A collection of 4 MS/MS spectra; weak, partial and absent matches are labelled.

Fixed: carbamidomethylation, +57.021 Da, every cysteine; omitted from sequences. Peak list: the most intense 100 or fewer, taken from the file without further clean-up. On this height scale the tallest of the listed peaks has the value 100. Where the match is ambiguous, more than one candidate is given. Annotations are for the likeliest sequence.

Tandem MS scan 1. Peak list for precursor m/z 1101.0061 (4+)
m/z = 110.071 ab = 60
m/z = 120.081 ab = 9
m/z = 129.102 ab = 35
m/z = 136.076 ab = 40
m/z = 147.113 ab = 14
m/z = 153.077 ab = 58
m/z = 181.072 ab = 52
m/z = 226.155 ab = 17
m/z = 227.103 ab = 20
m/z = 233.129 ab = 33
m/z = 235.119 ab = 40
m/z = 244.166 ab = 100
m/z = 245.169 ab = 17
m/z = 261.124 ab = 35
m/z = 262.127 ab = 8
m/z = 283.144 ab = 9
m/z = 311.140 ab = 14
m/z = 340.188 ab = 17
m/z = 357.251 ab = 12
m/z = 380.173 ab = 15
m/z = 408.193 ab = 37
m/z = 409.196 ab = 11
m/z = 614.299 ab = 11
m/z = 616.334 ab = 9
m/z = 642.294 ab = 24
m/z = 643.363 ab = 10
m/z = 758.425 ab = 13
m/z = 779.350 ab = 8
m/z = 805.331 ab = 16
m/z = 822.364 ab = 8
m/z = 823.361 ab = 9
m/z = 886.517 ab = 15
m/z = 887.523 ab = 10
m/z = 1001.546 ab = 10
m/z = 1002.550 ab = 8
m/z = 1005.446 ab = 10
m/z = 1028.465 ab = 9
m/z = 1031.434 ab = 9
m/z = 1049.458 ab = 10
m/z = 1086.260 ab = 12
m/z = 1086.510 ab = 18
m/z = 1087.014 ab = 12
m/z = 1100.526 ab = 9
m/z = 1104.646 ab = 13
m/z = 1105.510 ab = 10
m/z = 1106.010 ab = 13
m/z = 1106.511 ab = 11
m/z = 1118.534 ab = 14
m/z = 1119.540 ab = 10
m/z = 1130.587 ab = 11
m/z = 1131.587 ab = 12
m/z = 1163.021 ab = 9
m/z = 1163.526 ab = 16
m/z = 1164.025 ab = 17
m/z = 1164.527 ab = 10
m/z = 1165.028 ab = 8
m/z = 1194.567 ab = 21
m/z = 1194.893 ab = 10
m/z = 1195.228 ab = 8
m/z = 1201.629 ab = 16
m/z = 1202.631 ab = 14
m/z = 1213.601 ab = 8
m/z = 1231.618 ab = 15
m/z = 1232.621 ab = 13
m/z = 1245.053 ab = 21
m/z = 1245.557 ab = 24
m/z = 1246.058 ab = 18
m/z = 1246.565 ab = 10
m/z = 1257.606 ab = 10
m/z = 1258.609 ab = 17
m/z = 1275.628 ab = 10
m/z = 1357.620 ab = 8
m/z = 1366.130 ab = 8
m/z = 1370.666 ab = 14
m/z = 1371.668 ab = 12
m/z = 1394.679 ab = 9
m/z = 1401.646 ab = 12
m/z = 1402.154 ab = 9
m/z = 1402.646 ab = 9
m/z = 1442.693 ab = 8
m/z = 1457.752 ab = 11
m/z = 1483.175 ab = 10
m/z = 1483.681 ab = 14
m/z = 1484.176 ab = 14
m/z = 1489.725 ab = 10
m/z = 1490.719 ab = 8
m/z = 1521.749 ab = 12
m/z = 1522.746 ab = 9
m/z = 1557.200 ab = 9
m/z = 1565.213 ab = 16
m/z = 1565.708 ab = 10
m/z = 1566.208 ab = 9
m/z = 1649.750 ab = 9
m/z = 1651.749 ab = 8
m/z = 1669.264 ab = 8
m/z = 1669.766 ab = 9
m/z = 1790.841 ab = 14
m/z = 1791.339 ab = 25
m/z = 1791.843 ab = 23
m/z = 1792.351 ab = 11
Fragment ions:
- imm H, 110.071
- imm F, 120.081
- y1-H2O, 129.102
- imm Y, 136.076
- y1, 147.113
- y2-H2O, 226.155
- y2, 244.166
- y2 13C, 245.169
- internal PEL, 340.188
- y3, 357.251
- internal PYF, 408.193
- internal PYF 13C, 409.196
- internal PELLY, 616.334
- internal PYFYA, 642.294
- y7, 758.425
- y8, 886.517
- y8 13C, 887.523
- y9, 1001.546
- y9 13C, 1002.550
- y19++, 1105.510
- y19++ 13C, 1106.010
- y19++ 13C2, 1106.511
- y10, 1130.587
- y10 13C, 1131.587
- y20++, 1163.021
- y20++ 13C, 1163.526
- y20++ 13C2, 1164.025
- y20++ 13C3, 1164.527
- y11, 1201.629
- y11 13C, 1202.631
- y23-NH3++, 1357.620
- y23++, 1366.130
- y24++, 1401.646
- y24++ 13C, 1402.154
- y24++ 13C2, 1402.646
- y13, 1489.725
- y13 13C, 1490.719
- y14, 1649.750
- y28-NH3++, 1669.264
- y28-NH3++ 13C, 1669.766
- y30++, 1790.841
- y30++ 13C, 1791.339
- y30++ 13C2, 1791.843
- y30++ 13C3, 1792.351
Call: (ac)-HPYFYAPELLYYAN(deam)KYN(deam)GVFQECCQAEDKGACLLPK, 60%; HPYFYAPELLYYANK(ac)YN(deam)GVFQ(deam)ECCQAEDKGACLLPK, 30%
The doubt is over which residue is modified.

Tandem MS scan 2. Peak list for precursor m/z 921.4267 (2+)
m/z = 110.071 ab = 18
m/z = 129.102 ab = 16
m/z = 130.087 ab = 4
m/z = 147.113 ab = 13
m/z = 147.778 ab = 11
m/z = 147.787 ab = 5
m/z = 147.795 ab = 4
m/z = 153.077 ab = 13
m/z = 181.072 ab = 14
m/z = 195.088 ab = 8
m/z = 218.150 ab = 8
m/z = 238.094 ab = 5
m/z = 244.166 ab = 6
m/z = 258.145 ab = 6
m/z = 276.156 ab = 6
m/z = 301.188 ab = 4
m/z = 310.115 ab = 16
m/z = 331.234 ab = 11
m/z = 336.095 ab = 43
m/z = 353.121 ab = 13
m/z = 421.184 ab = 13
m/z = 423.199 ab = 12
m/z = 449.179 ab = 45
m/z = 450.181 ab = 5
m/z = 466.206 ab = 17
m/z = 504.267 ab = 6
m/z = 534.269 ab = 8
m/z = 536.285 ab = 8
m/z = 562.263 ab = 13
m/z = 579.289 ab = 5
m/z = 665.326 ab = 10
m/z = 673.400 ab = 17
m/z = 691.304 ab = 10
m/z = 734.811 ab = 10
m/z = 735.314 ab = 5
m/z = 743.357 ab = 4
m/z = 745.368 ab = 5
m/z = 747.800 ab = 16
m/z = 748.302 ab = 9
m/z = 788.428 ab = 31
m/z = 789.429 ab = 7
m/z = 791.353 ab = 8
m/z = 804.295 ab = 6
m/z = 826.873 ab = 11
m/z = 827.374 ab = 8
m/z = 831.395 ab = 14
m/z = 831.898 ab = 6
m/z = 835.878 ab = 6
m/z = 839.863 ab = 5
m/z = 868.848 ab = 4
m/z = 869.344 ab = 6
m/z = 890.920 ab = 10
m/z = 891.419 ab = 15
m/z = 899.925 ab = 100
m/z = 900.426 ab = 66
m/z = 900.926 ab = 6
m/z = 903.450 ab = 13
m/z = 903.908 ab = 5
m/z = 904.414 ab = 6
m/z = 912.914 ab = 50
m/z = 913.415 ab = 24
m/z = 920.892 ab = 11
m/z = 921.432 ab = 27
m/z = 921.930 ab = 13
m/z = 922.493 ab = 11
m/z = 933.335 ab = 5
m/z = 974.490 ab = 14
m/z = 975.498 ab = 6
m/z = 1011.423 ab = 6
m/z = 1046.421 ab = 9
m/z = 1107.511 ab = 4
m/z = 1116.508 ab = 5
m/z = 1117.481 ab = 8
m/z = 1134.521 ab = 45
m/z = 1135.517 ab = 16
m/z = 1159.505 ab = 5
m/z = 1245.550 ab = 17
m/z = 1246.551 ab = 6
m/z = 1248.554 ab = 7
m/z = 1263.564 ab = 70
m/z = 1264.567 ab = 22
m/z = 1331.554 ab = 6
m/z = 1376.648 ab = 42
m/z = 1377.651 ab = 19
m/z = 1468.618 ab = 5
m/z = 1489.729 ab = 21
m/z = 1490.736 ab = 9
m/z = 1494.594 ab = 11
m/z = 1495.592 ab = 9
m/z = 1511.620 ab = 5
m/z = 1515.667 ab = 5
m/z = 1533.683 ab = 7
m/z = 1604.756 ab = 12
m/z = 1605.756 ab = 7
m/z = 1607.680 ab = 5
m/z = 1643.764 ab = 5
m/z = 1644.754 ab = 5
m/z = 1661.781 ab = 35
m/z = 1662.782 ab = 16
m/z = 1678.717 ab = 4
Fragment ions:
- imm H, 110.071
- y1-H2O, 129.102
- y1-NH3, 130.087
- y1, 147.113
- y2, 218.150
- y3, 331.234
- y6, 673.400
- y13++, 745.368
- y7, 788.428
- y7 13C, 789.429
- y15++, 831.395
- y15++ 13C, 831.898
- y8, 903.450
- y9, 974.490
- y9 13C, 975.498
- y10-H2O, 1116.508
- y10, 1134.521
- y10 13C, 1135.517
- y11-H2O, 1245.550
- y11-H2O 13C, 1246.551
- y11, 1263.564
- y11 13C, 1264.567
- y12, 1376.648
- y12 13C, 1377.651
- y13, 1489.729
- y13 13C, 1490.736
- y14, 1604.756
- y14 13C, 1605.756
- y15-H2O, 1643.764
- y15-NH3, 1644.754
- y15, 1661.781
- y15 13C, 1662.782
Call: (ac)-HGDLLECADDRADLAK selected as M+1, 99%

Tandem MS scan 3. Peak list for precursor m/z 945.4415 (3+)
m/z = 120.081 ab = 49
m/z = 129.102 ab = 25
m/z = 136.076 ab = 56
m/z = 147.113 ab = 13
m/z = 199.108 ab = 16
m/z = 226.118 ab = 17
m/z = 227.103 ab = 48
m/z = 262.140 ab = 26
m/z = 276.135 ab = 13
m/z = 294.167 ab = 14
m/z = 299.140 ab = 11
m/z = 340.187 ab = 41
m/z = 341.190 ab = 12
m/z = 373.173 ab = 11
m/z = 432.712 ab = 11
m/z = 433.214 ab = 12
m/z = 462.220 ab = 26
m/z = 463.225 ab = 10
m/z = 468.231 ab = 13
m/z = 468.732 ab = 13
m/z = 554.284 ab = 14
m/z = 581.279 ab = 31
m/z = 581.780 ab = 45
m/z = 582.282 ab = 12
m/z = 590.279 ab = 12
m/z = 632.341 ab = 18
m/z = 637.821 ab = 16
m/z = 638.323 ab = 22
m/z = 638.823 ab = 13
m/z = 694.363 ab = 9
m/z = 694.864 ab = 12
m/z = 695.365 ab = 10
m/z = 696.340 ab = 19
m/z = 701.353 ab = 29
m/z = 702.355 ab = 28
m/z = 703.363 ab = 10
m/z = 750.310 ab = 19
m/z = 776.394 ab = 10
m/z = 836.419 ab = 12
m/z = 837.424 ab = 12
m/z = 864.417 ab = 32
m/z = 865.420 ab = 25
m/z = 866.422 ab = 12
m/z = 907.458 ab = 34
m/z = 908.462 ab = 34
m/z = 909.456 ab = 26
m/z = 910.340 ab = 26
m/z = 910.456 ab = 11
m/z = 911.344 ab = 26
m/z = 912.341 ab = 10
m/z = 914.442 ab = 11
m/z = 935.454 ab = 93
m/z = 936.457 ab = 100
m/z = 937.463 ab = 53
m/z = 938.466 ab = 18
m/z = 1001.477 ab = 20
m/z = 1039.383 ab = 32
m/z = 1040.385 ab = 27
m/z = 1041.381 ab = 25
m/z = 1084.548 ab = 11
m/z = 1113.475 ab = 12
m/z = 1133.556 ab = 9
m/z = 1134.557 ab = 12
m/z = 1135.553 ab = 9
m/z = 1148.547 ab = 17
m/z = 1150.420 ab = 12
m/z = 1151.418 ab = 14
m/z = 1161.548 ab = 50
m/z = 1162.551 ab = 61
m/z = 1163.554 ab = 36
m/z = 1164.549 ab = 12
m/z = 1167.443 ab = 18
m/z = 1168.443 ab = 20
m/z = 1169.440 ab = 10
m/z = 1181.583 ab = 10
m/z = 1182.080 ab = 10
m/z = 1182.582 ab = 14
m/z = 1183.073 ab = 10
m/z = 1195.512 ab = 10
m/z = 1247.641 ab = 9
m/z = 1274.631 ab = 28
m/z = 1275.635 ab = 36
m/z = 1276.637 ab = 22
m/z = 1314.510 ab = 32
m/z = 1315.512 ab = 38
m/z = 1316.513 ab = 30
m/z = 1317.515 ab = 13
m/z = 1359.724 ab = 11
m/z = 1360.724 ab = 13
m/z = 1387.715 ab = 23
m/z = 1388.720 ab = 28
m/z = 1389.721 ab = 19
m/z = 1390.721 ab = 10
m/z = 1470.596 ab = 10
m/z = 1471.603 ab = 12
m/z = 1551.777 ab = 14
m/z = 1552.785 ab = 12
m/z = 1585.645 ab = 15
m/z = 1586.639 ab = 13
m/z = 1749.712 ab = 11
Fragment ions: no ion series assigned
Call: no reliable match

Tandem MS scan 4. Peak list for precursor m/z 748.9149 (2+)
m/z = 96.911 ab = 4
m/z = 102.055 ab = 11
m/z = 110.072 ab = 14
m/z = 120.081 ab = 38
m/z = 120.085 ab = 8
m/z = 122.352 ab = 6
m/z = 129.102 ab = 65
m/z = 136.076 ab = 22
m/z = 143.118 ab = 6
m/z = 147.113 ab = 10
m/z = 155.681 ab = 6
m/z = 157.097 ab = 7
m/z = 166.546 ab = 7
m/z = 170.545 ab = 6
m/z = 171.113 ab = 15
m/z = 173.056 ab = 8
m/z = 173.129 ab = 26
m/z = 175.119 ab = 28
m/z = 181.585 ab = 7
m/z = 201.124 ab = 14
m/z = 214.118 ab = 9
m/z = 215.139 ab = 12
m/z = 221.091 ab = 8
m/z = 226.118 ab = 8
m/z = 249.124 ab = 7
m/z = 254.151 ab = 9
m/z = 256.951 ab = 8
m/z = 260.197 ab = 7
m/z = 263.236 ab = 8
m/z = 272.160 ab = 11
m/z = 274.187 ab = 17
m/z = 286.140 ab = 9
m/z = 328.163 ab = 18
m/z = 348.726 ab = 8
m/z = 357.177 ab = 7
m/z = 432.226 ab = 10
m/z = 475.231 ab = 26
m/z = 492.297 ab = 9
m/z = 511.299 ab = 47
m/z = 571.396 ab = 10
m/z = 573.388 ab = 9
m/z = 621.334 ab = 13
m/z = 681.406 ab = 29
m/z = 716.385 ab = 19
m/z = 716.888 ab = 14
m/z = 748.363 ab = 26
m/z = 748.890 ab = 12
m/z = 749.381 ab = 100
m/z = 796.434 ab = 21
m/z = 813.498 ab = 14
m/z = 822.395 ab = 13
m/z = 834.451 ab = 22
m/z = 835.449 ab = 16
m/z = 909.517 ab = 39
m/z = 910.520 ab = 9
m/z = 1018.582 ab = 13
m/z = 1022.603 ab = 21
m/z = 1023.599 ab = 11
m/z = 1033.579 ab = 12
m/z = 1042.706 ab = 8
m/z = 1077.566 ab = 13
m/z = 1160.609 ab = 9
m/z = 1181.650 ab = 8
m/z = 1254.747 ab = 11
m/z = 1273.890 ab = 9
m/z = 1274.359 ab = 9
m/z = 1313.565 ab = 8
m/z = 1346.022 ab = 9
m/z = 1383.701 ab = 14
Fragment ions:
- imm F, 120.081
- y1, 175.119
- internal LDG, 286.140
- y5, 511.299
- y7, 681.406
- y8, 796.434
- y9, 909.517
- y9 13C, 910.520
- y10, 1022.603
- y10 13C, 1023.599
Call: (ac)-LGN(deam)FILDGIPAAPR, 90%

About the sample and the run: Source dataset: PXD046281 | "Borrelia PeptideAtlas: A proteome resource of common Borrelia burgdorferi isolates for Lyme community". Species: Borreliella burgdorferi.